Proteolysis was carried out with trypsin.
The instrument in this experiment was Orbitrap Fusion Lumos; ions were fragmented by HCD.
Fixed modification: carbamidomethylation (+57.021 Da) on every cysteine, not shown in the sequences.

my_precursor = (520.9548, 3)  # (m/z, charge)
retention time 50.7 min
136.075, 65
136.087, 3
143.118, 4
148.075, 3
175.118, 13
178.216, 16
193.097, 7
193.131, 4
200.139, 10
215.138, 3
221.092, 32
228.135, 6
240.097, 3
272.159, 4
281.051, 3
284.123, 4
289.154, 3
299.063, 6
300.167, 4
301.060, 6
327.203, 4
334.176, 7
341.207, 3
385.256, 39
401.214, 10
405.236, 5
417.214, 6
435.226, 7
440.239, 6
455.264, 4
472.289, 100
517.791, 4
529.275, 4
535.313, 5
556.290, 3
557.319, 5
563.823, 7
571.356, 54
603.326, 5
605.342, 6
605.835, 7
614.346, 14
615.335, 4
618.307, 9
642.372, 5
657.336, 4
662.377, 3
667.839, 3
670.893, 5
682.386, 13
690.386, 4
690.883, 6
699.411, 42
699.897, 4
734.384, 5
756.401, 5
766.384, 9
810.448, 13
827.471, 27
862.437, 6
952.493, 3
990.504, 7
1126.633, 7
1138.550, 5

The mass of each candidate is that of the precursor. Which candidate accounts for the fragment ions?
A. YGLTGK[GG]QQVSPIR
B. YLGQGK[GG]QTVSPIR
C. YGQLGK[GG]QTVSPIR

Option: A; peptide: YGLTGK[GG]QQVSPIR.

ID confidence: confident
Ions assigned:
175.118	y1
385.256	y3
193.131	y3++
472.289	y4
571.356	y5
699.411	y6
827.471	y7
535.313	y8++
1126.633	y9
563.823	y9++
614.346	y10++
670.893	y11++
221.092	b2
334.176	b3
435.226	b4
734.384	b6
862.437	b7
990.504	b8
455.264	y4-NH3
228.135	y4-NH3++
682.386	y6-NH3
341.207	y6-H2O++
810.448	y7-NH3
405.236	y7-H2O++
605.342	y10-H2O++
605.835	y10-NH3++
662.377	y11-NH3++
690.386	y12-H2O++
690.883	y12-NH3++
417.214	b4-H2O
193.097	a2
215.138	internal-LT
272.159	internal-GLT
300.167	internal-GK[GG]
401.214	internal-TGK[GG]
529.275	internal-TGK[GG]Q
136.075	immonium Y